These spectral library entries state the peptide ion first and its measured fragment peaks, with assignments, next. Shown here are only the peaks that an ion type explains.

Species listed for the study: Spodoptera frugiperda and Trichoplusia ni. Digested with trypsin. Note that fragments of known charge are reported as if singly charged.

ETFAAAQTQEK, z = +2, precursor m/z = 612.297
(115.087, 36) int AA-CO
(120.081, 999) imm. F
(129.102, 281) y1-H2O
(130.086, 227) y1-NH3
(143.082, 41) int AA
(147.113, 272) y1
(191.118, 79) int FA-CO
(200.103, 44) int AQ
(203.103, 83) a2
(212.103, 27) int QT-H2O
(213.087, 195) b2-H2O
(219.113, 71) int FA
(221.129, 49) int TF-CO
(230.113, 47) int QT
(231.097, 73) b2
(249.123, 44) int TF
(258.145, 218) y2-H2O
(271.140, 22) int AAQ
(276.156, 128) y2
(290.150, 36) int FAA
(301.149, 20) int AQT
(320.161, 20) int TFA
(359.155, 29) int TQE
(360.155, 177) b3-H2O
(372.185, 29) int AAQT
(378.167, 31) b3
(386.205, 41) y3-H2O
(387.188, 68) y3-NH3
(404.215, 47) y3
(431.193, 103) b4-H2O
(502.232, 30) b5-H2O
(505.262, 155) y4
(615.312, 19) y5-H2O
(616.295, 60) y5-NH3
(633.321, 65) y5
(704.357, 211) y6
(775.394, 278) y7
(802.369, 151) b8-H2O
(846.430, 165) y8
(993.500, 63) y9
Est. probability: 0.99

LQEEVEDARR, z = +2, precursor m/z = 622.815
(112.087, 49) imm. R-NH3
(157.108, 14) y1-H2O
(158.092, 14) y1-NH3
(175.119, 333) y1
(201.123, 11) int EV-CO
(214.155, 19) a2
(225.123, 101) b2-NH3
(228.146, 13) int AR
(229.117, 15) int EV
(230.113, 12) int QE-CO
(240.098, 14) int QE-H2O
(241.082, 35) int EE-H2O
(242.150, 240) b2
(258.108, 37) int QE
(259.092, 29) int EE
(340.151, 18) int EEV-H2O
(344.144, 11) int VED
(354.166, 13) b3-NH3
(358.161, 18) int EEV
(369.141, 11) int QEE-H2O
(371.193, 63) b3
(384.246, 14) y3-H2O
(385.231, 50) y3-NH3
(387.151, 25) int QEE
(402.257, 145) y3
(499.274, 14) y4-H2O
(517.286, 38) y4
(557.268, 35) y9-H2O^2
(599.305, 13) b5
(628.316, 16) y5-H2O
(629.300, 59) y5-NH3
(646.326, 31) y5
(727.385, 14) y6-H2O
(728.369, 45) y6-NH3
(745.395, 110) y6
(856.427, 36) y7-H2O
(857.413, 42) y7-NH3
(874.438, 103) y7
(985.469, 50) y8-H2O
(986.456, 94) y8-NH3
(1003.481, 104) y8
(1070.509, 36) b9
(1114.516, 111) y9-NH3
(1131.540, 100) y9
(1244.623, 999) parent
Est. probability: 0.99

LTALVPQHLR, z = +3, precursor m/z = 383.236
(110.072, 71) imm. H
(112.087, 12) imm. R-NH3
(158.092, 47) y1-NH3
(175.119, 347) y1
(187.144, 178) a2
(197.128, 73) b2-H2O
(215.139, 86) b2
(268.164, 45) b3-H2O
(271.177, 78) y2-NH3
(286.176, 117) b3
(288.203, 94) y2
(363.177, 36) int PQH
(408.236, 35) y3-NH3
(425.262, 111) y3
(476.262, 21) int PQHL
(536.297, 17) y4-NH3
(553.321, 74) y4
(633.348, 54) y5-NH3
(650.373, 999) y5
(749.442, 121) y6
(862.523, 45) y7
Est. probability: 0.99

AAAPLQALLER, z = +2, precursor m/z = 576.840
(112.087, 62) imm. R-NH3
(115.087, 332) a2
(143.082, 682) b2
(158.092, 128) y1-NH3
(175.119, 653) y1
(186.123, 55) a3
(214.119, 131) b3
(240.134, 49) int AAP
(282.180, 61) int APL
(304.161, 56) y2
(339.203, 196) int PLQ
(356.212, 93) y6-H2O^2
(410.238, 113) int APLQ
(417.246, 128) y3
(461.772, 50) y8-NH3^2
(530.334, 156) y4
(601.367, 598) y5
(711.413, 63) y6-H2O
(712.401, 196) y6-NH3
(729.425, 883) y6
(842.507, 445) y7
(939.563, 999) y8
(1010.602, 123) y9
Est. probability: 0.99

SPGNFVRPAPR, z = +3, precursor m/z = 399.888
(112.087, 25) imm. R-NH3
(120.081, 63) imm. F
(127.087, 27) int PG-CO
(155.082, 35) int PG
(157.097, 135) a2
(158.091, 19) y1-NH3
(167.081, 12) b2-H2O
(172.072, 37) int GN
(175.119, 118) y1
(185.092, 43) b2
(224.103, 16) b3-H2O
(255.145, 49) y2-NH3
(269.124, 26) int PGN
(272.172, 21) y2
(319.141, 36) int GNF
(440.262, 138) y4
(579.335, 57) y5-NH3
(596.363, 16) y5
(671.360, 11) int PGNFVR
(678.405, 48) y6-NH3
(695.431, 24) y6
(825.474, 37) y7-NH3
(842.500, 63) y7
(939.516, 31) y8-NH3
(956.544, 140) y8
(996.540, 67) y9-NH3
(1013.565, 999) y9
(1093.591, 46) y10-NH3
(1110.617, 335) y10
Est. probability: 0.99